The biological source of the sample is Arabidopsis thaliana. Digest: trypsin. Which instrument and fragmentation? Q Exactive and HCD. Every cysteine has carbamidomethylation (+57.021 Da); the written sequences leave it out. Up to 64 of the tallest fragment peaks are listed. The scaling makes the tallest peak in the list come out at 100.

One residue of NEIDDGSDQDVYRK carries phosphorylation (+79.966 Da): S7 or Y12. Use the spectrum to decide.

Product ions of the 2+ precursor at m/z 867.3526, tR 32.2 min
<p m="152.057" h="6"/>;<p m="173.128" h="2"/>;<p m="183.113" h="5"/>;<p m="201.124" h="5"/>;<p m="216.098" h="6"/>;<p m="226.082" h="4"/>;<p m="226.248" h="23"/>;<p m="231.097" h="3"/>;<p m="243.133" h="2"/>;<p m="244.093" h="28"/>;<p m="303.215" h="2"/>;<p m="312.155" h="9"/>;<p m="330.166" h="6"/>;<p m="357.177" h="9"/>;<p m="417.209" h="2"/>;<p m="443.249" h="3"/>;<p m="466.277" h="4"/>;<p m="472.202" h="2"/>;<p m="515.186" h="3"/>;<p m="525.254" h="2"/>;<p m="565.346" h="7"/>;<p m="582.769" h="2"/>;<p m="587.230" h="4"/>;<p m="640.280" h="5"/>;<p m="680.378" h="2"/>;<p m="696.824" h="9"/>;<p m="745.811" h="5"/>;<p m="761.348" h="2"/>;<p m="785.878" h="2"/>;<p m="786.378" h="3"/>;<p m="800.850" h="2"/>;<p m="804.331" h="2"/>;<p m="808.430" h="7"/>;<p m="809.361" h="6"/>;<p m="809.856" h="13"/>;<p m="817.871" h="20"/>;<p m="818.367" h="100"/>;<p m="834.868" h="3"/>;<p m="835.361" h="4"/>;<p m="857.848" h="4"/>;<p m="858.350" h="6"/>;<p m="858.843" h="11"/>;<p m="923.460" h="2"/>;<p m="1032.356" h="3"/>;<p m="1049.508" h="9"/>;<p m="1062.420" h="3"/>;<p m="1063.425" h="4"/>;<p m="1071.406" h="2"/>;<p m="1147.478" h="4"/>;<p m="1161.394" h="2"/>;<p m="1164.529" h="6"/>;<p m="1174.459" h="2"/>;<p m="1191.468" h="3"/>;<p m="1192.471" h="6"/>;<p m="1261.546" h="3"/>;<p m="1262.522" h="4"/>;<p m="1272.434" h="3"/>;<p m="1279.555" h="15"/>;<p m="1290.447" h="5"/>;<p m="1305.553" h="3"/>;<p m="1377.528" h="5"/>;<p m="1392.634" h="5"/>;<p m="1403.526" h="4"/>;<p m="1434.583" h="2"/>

S7 is the site: NEIDDGS[+79.9663]DQDVYRK. The observation of y3 at 466.277, y4 at 565.346 and y6 at 808.430 is consistent with S7 and inconsistent with Y12.

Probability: 99%
Assigned peaks: p-H3PO4^2 = 818.367, b2 = 244.093, y11-H3PO4 = 1279.555, p-NH3^2 = 858.843, y9-H3PO4 = 1049.508, y12-H3PO4^2 = 696.824, b3 = 357.177, y4 = 565.346, y6 = 808.430, a2 = 216.098, p-H2O^2 = 858.350, y10-H3PO4 = 1164.529, y11 = 1377.528, y12-H3PO4 = 1392.634, y12^2 = 745.811, y11-H3PO4^2 = 640.280, y3 = 466.277, b2-H2O = 226.082, b5 = 587.230, y9 = 1147.478, y9-H3PO4^2 = 525.254, y10-H3PO4^2 = 582.769, y13-H3PO4^2 = 761.348, y5 = 680.378, b4 = 472.202, y2 = 303.215, int. EI = 243.133, y7 = 923.460